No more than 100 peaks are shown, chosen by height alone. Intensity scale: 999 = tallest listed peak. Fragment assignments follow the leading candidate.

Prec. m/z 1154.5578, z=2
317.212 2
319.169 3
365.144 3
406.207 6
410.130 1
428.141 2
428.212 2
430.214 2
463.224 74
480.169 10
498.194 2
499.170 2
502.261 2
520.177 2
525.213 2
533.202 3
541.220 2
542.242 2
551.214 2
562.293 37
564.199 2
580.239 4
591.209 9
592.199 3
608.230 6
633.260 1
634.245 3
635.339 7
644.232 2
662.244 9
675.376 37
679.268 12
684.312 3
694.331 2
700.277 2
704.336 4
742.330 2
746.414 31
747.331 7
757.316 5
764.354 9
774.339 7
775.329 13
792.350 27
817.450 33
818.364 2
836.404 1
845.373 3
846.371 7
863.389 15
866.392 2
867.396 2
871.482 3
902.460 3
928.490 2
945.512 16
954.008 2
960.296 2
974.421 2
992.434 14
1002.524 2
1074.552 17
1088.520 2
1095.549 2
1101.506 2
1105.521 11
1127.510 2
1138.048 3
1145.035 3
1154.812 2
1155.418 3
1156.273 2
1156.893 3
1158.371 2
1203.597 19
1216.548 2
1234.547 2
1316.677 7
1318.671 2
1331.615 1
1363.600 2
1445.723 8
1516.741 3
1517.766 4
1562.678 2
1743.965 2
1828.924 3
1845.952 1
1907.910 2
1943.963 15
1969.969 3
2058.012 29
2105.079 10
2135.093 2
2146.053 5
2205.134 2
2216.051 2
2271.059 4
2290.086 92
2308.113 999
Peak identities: y(3) 319.169; b(3) 365.144; y(4) 406.207; y(5) 463.224; b(4) 480.169; y(6) 562.293; a(6) 580.239; b(6)-NH3 591.209; b(6) 608.230; b(7)-NH3 662.244; y(7) 675.376; b(7) 679.268; y(8) 746.414; a(8) 764.354; b(8)-H2O 774.339; b(8)-NH3 775.329; b(8) 792.350; y(9) 817.450; b(9)-H2O 845.373; b(9)-NH3 846.371; b(9) 863.389; y(10)-NH3 928.490; y(10) 945.512; b(10)-H2O 974.421; b(10) 992.434; y(11) 1074.552; b(11) 1105.521; y(12) 1203.597; b(12)-H2O 1216.548; b(12) 1234.547; y(13) 1316.677; b(13) 1363.600; y(14) 1445.723; b(15) 1562.678; y(19) 1828.924; y(20) 1943.963; y(21) 2058.012; p 2308.113
Candidate: YSNN[+0.9840]GAALAELEEQAALVGSGSR, 90%
Modifications: deamidation on N4
Calculated monoisotopic mass: 2307.0979 Da
Error: +1.4 ppm
Share of listed intensity explained: 86%
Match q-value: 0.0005
Protein match: A-kinase anchor protein 4 (Akap4, Q60662)
Measured neutral mass: 2307.101 Da
Stretches of unproven order: Y1-S2, G5-A6, G21-R23

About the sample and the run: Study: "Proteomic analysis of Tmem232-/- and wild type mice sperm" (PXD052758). Organism: Mus musculus. The sample: material: sperm from caudal epididymis; time: 8 weeks old; multiplexed genotypes: Tmem232 knockout and wild type. enzyme=trypsin. Recorded on timsTOF Pro. Fragments with a clear isotope pattern were recalculated as singly charged ions.